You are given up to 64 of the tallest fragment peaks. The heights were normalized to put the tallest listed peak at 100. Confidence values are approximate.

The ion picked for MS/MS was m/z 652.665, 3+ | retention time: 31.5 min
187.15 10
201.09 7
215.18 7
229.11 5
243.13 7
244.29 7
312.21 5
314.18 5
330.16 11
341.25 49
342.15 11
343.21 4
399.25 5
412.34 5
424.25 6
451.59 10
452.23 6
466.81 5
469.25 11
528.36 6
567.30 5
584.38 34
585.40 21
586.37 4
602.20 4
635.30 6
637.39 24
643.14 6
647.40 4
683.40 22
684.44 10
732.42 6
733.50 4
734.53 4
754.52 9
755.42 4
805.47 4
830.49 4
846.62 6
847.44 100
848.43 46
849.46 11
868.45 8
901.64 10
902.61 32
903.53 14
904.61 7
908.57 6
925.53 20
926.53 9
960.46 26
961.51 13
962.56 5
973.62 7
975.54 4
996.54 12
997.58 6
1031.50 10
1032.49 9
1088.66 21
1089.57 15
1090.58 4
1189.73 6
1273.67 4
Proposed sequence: RLEEGFDIAGNAVDGAPPK
Match probability: 99%
Next best: none
Chemical formula: C85H134N24O29; Matched intensity: 63%; Bonds covered: 13 of 18; Measured neutral mass: 1954.973 Da; Residues the ladder does not order: R1-E3, G5-F6, P17-K19
Peak annotations: 847.44 b7+, 341.25 y3+, 848.43 b7+ M+1, 584.38 y6+, 960.46 b8+, 637.39 b12++, 683.40 y7+, 1088.66 b10+, 925.53 y10+, 1089.57 b10+ M+1, 961.51 b8+ M+1, 996.54 y11+, 469.25 y5+, 684.44 y7+ M+1, 1031.50 b9+, 754.52 y8+, 926.53 y10+ M+1, 868.45 y9+, 424.25 b7++, 997.58 y11+ M+1, 732.42 b6+, 528.36 b4+, 399.25 b3+, 412.34 y4+, 830.49 b7-NH3+, 755.42 y8+ M+1, 1273.67 b12+

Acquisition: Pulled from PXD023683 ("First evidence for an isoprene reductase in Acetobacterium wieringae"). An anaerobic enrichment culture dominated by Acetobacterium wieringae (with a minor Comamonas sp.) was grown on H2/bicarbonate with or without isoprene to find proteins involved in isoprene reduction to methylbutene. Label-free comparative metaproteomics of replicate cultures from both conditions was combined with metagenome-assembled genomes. Recorded for this sample: organism: enrichment culture (Acetobacterium wieringae and Comamonas sp.); material: cells; medium: H2/bicarbonate minimal medium; treatment: no isoprene; time: 10 days. enzyme=trypsin. Data were collected with HCD fragmentation on Orbitrap Fusion Lumos. MS2 resolution: low (0.5 m/z tolerance).